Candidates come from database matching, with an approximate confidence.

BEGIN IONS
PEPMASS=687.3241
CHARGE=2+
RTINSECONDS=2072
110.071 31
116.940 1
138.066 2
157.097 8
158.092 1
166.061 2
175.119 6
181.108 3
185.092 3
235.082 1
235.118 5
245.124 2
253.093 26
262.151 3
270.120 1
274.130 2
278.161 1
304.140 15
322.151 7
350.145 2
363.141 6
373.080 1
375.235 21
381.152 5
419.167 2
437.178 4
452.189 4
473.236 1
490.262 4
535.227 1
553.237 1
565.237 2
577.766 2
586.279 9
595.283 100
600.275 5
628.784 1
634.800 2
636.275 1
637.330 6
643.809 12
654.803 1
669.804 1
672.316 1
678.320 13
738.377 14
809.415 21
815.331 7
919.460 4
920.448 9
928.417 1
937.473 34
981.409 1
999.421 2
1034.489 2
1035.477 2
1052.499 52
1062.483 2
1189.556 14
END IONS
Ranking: {"SPHDQATFDISR": 0.99}
Error: -2.5 ppm
Matched intensity: 92%
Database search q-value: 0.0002
Observed mass: 1372.634 Da
Fragment assignments: H immonium at 110.071, a2 at 157.097, y1-NH3 at 158.092, y1 at 175.119, b2 at 185.092, int PH at 235.118, y2-NH3 at 245.124, int HD at 253.093, y2 at 262.151, b3-H2O at 304.140, b3 at 322.151, int PHD at 350.145, y3 at 375.235, int HDQ at 381.152, b4-H2O at 419.167, b4 at 437.178, int HDQA at 452.189, y4-NH3 at 473.236, y4 at 490.262, b5 at 565.237, y10-H2O²⁺ at 586.279, y10²⁺ at 595.283, b11²⁺ at 600.275, y11-H2O²⁺ at 634.800, b6 at 636.275, y5 at 637.330, y11²⁺ at 643.809, prec-H2O²⁺ at 678.320, y6 at 738.377, y7 at 809.415, y8-H2O at 919.460, y8-NH3 at 920.448, y8 at 937.473, b9-H2O at 981.409, b9 at 999.421, y9-H2O at 1034.489, y9-NH3 at 1035.477, y9 at 1052.499, y10 at 1189.556

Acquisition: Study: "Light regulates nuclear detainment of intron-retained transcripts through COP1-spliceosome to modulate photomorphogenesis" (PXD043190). Sample source (organism): Arabidopsis thaliana. Conditions of this sample: genotype: DCS3 overexpression (HA tag); treatment: immunoprecipitation bait DCS3 (HA tag). The protease here was trypsin. Instrument: Orbitrap Fusion, HCD.